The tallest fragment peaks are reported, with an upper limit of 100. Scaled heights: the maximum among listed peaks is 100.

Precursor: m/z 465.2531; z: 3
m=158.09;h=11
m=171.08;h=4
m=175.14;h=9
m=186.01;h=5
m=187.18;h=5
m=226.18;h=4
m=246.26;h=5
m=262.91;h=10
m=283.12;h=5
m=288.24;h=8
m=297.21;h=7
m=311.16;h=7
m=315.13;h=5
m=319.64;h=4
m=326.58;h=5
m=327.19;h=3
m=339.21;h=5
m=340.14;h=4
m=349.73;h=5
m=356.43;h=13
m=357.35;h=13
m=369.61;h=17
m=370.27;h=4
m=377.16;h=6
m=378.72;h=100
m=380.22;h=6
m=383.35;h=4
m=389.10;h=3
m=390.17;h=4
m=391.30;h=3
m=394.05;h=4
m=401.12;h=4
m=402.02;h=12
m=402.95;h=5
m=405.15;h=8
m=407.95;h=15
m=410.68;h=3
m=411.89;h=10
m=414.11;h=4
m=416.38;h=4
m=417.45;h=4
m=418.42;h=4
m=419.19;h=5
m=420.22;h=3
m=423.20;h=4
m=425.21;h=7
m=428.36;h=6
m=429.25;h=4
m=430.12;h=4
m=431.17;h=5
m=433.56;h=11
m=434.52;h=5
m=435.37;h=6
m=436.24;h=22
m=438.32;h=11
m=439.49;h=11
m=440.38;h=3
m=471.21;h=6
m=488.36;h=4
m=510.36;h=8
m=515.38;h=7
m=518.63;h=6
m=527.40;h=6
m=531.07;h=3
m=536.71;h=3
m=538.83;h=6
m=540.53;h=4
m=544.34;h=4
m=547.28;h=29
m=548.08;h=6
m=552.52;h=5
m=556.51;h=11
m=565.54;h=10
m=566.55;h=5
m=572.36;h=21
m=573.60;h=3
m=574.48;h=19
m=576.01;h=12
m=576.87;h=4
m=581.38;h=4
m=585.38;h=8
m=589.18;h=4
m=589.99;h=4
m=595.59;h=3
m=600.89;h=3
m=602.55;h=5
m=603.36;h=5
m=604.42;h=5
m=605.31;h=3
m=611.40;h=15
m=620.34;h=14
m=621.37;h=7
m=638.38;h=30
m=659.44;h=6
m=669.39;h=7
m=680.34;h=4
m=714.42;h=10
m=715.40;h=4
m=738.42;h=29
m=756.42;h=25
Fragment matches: {"y3+": 315.13, "y3++": 158.09, "y4+": 428.36, "y5+": 515.38, "y6+": 572.36, "y7+": 659.44, "y8+": 756.42, "y8++": 378.72, "y12++": 556.51, "b3+": 283.12, "b6+": 510.36, "b7+": 638.38, "b9++": 411.89, "b5-NH3+": 436.24, "y13++ or b7-H2O+": 620.34}
Rank 1: GPQGLGQPSGSLPAK (confidence 99%)
PTMs: none; Formula: C60H100N18O20; Precursor mass error: +1.0 ppm; Share of listed intensity explained: 33%; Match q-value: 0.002; Protein's organism: Mus musculus; Order not fixed by the main ion series: G1-Q3, G4-G6, P13-K15

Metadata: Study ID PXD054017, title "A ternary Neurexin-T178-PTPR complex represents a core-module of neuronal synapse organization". Species in the dataset: Mus musculus and Rattus norvegicus. Sample conditions: material: brain membrane fraction; treatment: affinity purification with anti-NXPH1; method: Orbitrap Elite, CID top10. Digestion of the proteins employed trypsin. Fragmentation by CID. Fragments were measured at unit resolution, so match them within 0.5 m/z.